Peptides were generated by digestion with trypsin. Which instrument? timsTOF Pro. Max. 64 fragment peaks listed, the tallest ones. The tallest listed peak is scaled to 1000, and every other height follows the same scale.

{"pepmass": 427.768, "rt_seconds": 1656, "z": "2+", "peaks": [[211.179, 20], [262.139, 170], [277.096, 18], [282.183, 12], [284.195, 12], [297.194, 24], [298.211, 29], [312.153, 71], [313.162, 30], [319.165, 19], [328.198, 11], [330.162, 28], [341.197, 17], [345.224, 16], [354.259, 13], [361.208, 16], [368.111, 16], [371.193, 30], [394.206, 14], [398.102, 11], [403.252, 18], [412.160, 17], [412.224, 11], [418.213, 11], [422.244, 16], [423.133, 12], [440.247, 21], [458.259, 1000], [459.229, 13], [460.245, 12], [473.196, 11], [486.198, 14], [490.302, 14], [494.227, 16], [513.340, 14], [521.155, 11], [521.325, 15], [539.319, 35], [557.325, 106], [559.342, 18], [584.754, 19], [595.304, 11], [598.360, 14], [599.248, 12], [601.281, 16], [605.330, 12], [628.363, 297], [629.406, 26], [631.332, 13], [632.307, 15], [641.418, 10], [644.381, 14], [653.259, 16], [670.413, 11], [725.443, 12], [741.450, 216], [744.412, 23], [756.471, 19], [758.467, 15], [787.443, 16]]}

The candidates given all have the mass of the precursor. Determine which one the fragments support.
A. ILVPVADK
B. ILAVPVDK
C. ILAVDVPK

ILAVPVDK (B). Matched b and y ions by option: 3 for A, 7 for B and 5 for C.

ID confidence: 0.99
Peak identities: 262.139 [y2] | 361.208 [y3] | 458.259 [y4] | 557.325 [y5] | 628.363 [y6] | 741.450 [y7] | 298.211 [b3] | 440.247 [y4-H2O] | 539.319 [y5-H2O] | 284.195 [LAV internal] | 312.153 [PVD internal]